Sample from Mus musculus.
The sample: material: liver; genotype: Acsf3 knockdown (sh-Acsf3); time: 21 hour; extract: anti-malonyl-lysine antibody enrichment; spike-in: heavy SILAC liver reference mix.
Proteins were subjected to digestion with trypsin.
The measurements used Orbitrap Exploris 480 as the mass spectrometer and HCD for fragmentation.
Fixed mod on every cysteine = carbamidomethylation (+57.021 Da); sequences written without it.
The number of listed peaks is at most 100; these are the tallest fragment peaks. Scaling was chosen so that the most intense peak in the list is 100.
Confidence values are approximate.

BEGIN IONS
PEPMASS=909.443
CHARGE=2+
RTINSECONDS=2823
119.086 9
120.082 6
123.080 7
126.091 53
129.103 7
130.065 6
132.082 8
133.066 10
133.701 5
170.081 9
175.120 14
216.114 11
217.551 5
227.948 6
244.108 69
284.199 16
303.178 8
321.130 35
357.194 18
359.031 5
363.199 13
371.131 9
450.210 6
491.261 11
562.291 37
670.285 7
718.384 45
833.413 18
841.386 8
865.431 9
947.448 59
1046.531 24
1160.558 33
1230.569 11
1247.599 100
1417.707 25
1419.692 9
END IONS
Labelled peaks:
mz,ion
175.120,y1 +R
363.199,y3 +ST
491.261,y4 +Q
562.291,y5 +A
718.384,y7 +GV
833.413,y8 +D
947.448,y9 +N
1046.531,y10 +V
1160.558,y11 +N
1247.599,y12 +S
244.108,b2 +GW
357.194,b3 +L
1230.569,y12-NH3
216.114,a2
Assignment: GWLK[Malonyl]SNVNDGVAQSTR
ID confidence: 99%
Alternatives: none found
Molecular formula: C76H120N24O28 | Calculated monoisotopic mass: 1816.8704 Da | Organism: Mus musculus